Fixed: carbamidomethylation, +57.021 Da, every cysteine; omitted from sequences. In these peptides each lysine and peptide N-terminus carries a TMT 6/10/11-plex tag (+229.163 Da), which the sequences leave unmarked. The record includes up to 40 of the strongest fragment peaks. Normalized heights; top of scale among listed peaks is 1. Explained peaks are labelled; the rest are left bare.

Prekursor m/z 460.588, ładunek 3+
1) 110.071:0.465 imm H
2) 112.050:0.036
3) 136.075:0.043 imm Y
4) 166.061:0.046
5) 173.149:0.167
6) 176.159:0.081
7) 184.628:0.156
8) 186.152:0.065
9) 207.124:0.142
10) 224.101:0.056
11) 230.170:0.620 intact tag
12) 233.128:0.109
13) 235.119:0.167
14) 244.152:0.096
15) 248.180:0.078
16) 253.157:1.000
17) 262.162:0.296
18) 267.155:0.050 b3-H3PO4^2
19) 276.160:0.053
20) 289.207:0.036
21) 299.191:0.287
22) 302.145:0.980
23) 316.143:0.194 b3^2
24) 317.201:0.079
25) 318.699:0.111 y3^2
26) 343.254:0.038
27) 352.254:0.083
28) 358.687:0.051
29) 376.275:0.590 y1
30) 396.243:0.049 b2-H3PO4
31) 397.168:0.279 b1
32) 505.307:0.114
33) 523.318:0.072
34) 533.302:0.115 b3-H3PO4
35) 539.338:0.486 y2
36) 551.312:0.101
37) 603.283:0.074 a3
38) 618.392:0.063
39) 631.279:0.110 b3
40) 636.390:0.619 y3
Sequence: S(+79.97)PHIPYK
Probability correct: 99%
Also possible: none found
Modifications: phosphorylation on S1; Elemental formula: C56[13C]8H101N12[15N]2O17P; Protein: Ubiquitin carboxyl-terminal hydrolase 22 (USP22, Q9UPT9); Location: 237-243; Taxon: Homo sapiens

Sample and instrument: Sampled organism(s): Homo sapiens. Digest: trypsin. Spectra from Q Exactive.